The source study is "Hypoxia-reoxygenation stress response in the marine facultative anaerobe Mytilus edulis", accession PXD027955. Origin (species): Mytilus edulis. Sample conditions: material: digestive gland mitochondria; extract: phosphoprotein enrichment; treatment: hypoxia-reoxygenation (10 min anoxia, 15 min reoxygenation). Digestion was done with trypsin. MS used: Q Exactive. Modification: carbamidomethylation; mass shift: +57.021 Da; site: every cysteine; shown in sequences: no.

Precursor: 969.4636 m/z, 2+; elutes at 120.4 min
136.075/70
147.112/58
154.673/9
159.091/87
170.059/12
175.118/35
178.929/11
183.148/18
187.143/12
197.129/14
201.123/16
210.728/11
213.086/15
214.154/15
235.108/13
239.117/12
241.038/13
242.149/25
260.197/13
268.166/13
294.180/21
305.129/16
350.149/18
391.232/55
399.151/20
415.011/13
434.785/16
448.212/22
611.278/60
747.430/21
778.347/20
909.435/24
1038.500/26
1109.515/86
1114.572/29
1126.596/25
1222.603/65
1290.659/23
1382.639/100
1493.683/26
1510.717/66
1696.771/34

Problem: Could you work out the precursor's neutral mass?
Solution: 1936.913 Da, where the mass equals 2 times (m/z − 1.00728).

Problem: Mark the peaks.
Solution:
- y1, 175.118
- y4, 448.212
- y5, 611.278
- y8, 909.435
- y9, 1038.500
- y10, 1109.515
- y11, 1222.603
- y12, 1382.639
- y13, 1510.717
- y14, 1696.771
- b2, 242.149
- y13-NH3, 1493.683
- a2, 214.154
- imm Y, 136.075
- imm W, 159.091

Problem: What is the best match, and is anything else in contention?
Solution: QIWQCLAENAIYGTDR
Reliability: 0.99
Alternatives: -

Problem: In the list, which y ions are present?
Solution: y1, y4, y5, y8, y9, y10, y11, y12, y13 and y14.